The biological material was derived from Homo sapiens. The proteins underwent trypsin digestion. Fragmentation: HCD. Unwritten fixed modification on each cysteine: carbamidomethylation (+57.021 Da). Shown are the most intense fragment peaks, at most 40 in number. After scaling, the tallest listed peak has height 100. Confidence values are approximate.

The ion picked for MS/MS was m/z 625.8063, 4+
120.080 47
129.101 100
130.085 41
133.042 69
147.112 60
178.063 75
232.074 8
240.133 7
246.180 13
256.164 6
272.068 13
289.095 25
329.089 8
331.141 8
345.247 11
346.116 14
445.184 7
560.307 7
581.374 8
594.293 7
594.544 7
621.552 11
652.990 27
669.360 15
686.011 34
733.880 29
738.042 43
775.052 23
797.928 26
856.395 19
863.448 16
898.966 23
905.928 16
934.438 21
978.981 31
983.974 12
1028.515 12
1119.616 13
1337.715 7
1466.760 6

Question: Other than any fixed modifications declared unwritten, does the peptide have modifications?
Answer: No modification to report.

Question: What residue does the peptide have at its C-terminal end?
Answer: Lysine, symbol K.

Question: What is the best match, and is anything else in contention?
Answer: CQGVVCAMKEAFGFIERGDVVK (high, 99%)

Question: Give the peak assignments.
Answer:
ion	m/z
imm. F	120.080
y1-H2O	129.101
y1-NH3	130.085
a1	133.042
y1	147.112
int CA	232.074
y2	246.180
int GVV	256.164
b2-NH3	272.068
b2	289.095
b3-NH3	329.089
int VCA	331.141
y3	345.247
b3	346.116
b4	445.184
y10++	560.307
precursor-NH3++++	621.552
y17+++	652.990
y12++	669.360
y18+++	686.011
y13++	733.880
y20+++	738.042
y14++	797.928
y15++	863.448
y16++	898.966
y17++	978.981
y18++	1028.515
y10	1119.616
y12	1337.715
y13	1466.760

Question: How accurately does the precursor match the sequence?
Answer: m/z (calc) = 625.8091; error = -4.5 ppm.

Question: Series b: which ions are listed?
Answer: b2, b3 and b4.

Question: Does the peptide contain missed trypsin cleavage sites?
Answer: Total missed: 2 (after K9 and R17).

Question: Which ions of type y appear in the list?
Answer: y1, y2, y3, y10, y12, y13, y14, y15, y16, y17, y18 and y20.